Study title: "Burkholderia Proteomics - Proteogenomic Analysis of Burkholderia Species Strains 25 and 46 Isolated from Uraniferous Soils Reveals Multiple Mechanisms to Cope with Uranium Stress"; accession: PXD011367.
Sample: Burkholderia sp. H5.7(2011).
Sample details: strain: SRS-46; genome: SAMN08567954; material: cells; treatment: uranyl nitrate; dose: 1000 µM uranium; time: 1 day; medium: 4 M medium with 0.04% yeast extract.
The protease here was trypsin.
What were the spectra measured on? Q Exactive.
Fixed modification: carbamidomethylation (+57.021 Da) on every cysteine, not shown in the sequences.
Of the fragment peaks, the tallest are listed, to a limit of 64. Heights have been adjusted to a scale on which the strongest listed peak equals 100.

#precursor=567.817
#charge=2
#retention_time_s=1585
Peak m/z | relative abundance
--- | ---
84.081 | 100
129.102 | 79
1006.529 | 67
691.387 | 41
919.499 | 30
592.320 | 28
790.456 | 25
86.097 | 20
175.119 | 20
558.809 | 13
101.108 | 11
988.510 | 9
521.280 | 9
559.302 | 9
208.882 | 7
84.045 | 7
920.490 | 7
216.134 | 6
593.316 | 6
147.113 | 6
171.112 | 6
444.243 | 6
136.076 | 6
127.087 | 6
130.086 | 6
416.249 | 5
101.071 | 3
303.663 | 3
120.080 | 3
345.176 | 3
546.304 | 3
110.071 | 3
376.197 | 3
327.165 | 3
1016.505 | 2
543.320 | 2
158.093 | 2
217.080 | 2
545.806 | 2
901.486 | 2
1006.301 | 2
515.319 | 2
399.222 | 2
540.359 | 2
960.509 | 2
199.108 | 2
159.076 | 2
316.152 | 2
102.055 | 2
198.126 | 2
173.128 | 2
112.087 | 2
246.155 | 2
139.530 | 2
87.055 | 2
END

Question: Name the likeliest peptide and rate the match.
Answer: KSEVVAQFAR, very strong, 99%

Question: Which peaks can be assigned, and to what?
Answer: 175.119 is y1, 246.155 is y2, 521.280 is y4, 592.320 is y5, 691.387 is y6, 790.456 is y7, 919.499 is y8, 1006.529 is y9, 216.134 is b2, 345.176 is b3, 444.243 is b4, 960.509 is b9, 158.093 is y1-NH3, 376.197 is y3-NH3, 901.486 is y8-H2O, 988.510 is y9-H2O, 198.126 is b2-H2O, 199.108 is b2-NH3, 327.165 is b3-H2O, 101.108 is a1, 416.249 is a4, 558.809 is parent-H2O 2+, 559.302 is parent-NH3 2+, 171.112 is internal VA, 217.080 is internal SE, 316.152 is internal SEV, 399.222 is internal EVVA, 84.045 is immonium E-H2O, 84.081 is immonium K-NH3, 101.071 is immonium Q, 102.055 is immonium E, 112.087 is immonium R-NH3, 120.080 is immonium F

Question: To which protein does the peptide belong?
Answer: Small ribosomal subunit protein uS15 (rpsO, A0A095G4H4, Burkholderia cepacia), residues 8 to 17.